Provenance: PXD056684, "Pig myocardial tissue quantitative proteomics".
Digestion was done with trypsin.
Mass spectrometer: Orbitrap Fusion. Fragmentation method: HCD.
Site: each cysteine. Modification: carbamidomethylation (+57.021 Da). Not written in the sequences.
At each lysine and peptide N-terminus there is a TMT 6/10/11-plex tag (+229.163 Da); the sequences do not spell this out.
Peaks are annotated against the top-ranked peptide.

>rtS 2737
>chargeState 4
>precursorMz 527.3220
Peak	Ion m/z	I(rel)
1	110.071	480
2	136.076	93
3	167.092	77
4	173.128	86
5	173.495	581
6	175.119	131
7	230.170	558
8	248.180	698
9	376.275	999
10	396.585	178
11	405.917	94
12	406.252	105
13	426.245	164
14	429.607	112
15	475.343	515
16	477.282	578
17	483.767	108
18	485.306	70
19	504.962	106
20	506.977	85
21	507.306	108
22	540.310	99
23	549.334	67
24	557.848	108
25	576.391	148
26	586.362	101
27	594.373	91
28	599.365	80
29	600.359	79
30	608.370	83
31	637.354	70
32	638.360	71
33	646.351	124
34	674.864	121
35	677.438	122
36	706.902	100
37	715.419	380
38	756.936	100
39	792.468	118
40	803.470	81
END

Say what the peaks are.
tag ion at 230.170 | y1+ at 376.275 | b6+++ at 405.917 | b6+++ M+1 at 406.252 | y2+ at 475.343 | b8+++ at 477.282 | b4-NH3++ at 485.306 | b5-NH3++ at 549.334 | b5++ at 557.848 | y3+ at 576.391 | b6-H2O++ at 599.365 | b6++ at 608.370 | y4+ at 677.438 | b8-NH3++ at 706.902 | b8++ at 715.419 | b9-H2O++ at 756.936 | y5+ at 792.468

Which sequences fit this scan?
RKGWQTVDTTVK
Probability correct: 99%

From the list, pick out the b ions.
b5, b6 and b8.

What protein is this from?
Titin (A0A480SN35), residues 8902 to 8913 (other genes whose proteins hold it: 18).

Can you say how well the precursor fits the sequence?
Error +1.1 ppm vs. calculated m/z 527.3214.

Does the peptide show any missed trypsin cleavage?
Missed cleavage count: 2; located after R1 and K2.